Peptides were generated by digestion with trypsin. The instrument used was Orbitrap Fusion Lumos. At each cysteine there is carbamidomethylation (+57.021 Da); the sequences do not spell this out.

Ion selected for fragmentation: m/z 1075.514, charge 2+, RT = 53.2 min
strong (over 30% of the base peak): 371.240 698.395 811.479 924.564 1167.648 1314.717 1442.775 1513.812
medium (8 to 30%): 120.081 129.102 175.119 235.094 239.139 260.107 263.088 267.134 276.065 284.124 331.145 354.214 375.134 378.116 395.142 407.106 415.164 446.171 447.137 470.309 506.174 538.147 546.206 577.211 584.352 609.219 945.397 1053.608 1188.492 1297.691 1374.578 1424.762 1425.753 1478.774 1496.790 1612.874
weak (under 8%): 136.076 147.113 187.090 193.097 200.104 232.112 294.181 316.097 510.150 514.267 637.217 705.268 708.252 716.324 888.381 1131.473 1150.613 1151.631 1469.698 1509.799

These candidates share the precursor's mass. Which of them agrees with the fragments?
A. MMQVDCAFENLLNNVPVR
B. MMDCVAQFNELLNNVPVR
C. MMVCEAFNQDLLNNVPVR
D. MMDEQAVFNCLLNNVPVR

MMDCVAQFNELLNNVPVR, candidate B.

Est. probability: 0.99
Fragment matches:
y13 1513.81
y3 371.24
y11 1314.72
y10 1167.65
y12 1442.78
y6 698.40
y7 811.48
y8 924.56
b3 378.12
y9 1053.61
y4 470.31
y12-NH3 1425.75
y1 175.12
a2 235.09
internal DCV 375.13
b2 263.09
imm F 120.08
internal DC 276.07
y3-NH3 354.21
y5 584.35
b4 538.15
internal MDC 407.11
internal CV 260.11
y14 1612.87
internal MDCV 506.17
y13-NH3 1496.79
y11-NH3 1297.69
internal CVA 331.15
a5 609.22
internal DCVA 446.17
y12-H2O 1424.76
b5 637.22
a4 510.15
internal CV-CO 232.11
b6 708.25
y10-NH3 1150.61
internal AQ 200.10